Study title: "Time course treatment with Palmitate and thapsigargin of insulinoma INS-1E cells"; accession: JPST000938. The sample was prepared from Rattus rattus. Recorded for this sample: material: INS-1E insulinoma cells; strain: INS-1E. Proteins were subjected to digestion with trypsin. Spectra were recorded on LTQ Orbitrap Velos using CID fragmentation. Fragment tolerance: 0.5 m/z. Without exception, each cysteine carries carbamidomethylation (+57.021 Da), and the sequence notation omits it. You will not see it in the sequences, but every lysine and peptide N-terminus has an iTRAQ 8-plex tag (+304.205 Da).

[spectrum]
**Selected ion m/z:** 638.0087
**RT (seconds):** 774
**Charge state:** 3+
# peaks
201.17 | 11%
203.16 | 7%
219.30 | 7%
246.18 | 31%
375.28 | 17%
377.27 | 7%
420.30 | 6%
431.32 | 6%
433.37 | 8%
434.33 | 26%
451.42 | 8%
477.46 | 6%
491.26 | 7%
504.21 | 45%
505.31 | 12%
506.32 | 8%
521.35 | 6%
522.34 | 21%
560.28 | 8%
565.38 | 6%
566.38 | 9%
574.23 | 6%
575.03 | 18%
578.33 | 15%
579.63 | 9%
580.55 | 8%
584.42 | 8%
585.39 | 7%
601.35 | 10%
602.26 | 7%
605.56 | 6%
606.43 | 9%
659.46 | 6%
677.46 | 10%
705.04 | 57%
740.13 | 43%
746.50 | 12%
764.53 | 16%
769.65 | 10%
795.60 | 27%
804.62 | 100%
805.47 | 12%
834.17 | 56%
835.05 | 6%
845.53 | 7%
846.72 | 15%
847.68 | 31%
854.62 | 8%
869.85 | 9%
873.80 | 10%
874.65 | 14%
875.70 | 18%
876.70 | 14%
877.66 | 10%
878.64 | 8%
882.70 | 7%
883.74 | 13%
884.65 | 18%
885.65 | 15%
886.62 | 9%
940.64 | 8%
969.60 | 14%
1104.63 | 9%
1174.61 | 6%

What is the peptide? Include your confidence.
EGSVSPKDEEAR
Match confidence: 0.99

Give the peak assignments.
246.18 y2 | 375.28 y3 | 504.21 y4 | 575.03 y7 2+ | 740.13 y11 2+ | 434.33 b1 | 491.26 b2 | 578.33 b3 | 677.46 b4 | 764.53 b5 | 431.32 b6 2+ | 705.04 b8 2+ | 769.65 b9 2+ | 834.17 b10 2+ | 869.85 b11 2+ | 601.35 y5-H2O | 560.28 b3-H2O | 746.50 b5-H2O | 505.31 y4 isotope

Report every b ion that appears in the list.
b1, b2, b3, b4, b5, b6, b8, b9, b10 and b11.

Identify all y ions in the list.
y2, y3, y4, y7 and y11.